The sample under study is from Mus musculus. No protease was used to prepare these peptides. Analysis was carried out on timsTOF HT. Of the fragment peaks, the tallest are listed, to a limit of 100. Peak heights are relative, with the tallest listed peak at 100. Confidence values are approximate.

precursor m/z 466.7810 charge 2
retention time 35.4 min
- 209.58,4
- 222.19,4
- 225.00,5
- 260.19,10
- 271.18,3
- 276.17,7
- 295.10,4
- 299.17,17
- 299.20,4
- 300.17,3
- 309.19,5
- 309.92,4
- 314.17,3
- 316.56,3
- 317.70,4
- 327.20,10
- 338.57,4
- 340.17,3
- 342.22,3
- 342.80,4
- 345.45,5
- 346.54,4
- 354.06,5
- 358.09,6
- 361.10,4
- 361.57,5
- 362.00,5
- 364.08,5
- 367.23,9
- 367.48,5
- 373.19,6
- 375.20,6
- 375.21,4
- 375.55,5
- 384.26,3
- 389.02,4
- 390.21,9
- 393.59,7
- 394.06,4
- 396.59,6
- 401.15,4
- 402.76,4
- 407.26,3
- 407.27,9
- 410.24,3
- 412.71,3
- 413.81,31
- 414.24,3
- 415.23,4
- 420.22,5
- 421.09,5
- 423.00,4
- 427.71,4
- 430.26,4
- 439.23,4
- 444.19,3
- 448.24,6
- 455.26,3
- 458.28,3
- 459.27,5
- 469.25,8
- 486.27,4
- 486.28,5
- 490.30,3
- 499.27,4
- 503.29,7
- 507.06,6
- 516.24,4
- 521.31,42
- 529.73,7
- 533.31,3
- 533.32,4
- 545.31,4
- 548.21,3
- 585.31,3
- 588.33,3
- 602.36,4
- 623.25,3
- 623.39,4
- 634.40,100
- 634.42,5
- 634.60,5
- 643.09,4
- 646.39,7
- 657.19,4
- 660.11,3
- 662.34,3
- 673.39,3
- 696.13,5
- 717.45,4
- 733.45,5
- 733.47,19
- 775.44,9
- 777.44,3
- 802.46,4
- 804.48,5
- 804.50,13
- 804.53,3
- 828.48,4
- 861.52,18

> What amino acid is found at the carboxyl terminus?
Leucine or isoleucine, L/I.

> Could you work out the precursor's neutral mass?
A neutral mass of 931.547 Da follows from (m/z − 1.00728) × 2.

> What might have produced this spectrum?
AGAVLNFKL
ID confidence: 99%

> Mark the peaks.
634.40 is y5, 521.31 is y4, 861.52 is y8, 299.17 is b4, 804.50 is y7, 260.19 is y2, 367.23 is y6^2, 390.21 is int NFK, 407.27 is y3, 503.29 is y4-H2O, 375.20 is int LNF, 733.45 is y6, 317.70 is y5^2, 402.76 is y7^2, 458.28 is p-NH3^2, 271.18 is a4

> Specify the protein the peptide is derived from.
Small integral membrane protein 7 (Smim7, Q5RKS2), residues 15 to 23.